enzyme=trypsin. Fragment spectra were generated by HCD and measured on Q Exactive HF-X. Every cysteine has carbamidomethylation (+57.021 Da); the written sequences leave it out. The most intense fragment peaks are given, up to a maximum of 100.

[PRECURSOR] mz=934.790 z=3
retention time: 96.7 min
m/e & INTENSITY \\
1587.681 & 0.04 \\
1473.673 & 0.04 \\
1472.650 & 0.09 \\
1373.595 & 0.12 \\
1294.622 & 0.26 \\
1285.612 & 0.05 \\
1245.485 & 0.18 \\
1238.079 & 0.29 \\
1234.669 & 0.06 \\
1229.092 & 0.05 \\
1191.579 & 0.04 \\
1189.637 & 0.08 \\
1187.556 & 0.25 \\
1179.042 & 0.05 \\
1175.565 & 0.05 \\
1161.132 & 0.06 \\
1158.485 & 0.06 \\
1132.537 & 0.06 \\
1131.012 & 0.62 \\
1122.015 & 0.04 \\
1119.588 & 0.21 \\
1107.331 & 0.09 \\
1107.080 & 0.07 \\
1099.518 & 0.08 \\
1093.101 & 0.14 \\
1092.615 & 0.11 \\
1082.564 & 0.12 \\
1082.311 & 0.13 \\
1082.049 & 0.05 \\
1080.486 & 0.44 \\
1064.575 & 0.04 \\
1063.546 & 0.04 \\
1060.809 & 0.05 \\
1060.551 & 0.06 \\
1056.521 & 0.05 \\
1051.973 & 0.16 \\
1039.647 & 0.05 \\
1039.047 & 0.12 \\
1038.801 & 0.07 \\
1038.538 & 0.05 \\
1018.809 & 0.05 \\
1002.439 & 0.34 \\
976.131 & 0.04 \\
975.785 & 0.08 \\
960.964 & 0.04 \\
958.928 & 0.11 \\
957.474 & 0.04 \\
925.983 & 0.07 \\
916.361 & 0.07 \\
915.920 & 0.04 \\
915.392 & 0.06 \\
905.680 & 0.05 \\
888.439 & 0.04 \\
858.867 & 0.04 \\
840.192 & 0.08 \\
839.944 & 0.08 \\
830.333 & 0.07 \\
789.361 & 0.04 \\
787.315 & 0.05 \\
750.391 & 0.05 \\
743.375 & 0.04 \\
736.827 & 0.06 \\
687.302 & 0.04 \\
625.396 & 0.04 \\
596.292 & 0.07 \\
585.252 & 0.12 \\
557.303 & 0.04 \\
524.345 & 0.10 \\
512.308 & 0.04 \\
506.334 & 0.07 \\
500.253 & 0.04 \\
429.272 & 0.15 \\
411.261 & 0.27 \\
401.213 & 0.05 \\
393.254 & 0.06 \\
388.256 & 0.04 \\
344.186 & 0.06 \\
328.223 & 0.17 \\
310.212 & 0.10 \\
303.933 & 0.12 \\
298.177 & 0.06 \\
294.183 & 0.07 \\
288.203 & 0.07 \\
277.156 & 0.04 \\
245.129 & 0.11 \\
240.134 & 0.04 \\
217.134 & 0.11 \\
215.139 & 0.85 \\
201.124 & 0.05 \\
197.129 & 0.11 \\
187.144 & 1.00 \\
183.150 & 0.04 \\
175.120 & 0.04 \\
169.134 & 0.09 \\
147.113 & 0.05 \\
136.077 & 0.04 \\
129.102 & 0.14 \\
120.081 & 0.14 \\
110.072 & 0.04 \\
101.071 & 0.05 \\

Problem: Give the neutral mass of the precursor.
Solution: It comes to 2801.348 Da, via (m/z − 1.00728) × 3.

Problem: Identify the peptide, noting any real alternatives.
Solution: TILTLTGVSSLEDVKSNQESDCMFK
Match confidence: 99%

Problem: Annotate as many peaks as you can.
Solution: imm(Q) at 101.071; imm(F) at 120.081; y1-H2O at 129.102; y1 at 147.113; a2 at 187.144; b2-H2O at 197.129; SL internal at 201.124; b2 at 215.139; y2-NH3 at 277.156; y2 at 294.183; b3-H2O at 310.212; b3 at 328.223; b4-H2O at 411.261; b4 at 429.272; b5-H2O at 524.345; y4 at 585.252; b6-H2O at 625.396; y11++ at 687.302; y12++ at 736.827; y6 at 787.315; y14++ at 858.867; y7 at 916.361; y16++ at 958.928; y17++ at 1002.439; y18++ at 1051.973; y19++ at 1080.486; y20-H2O++ at 1122.015; y20++ at 1131.012; y21-NH3++ at 1179.042; y21++ at 1187.556; y22++ at 1238.079; y10 at 1245.485; y23-H2O++ at 1285.612; y23++ at 1294.622; y11 at 1373.595; y12 at 1472.650; y13 at 1587.681

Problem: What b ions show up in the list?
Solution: b2, b3 and b4.

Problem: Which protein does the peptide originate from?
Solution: Glycerol-3-phosphate phosphatase (Pgp, Q8CHP8), residues 276 to 300.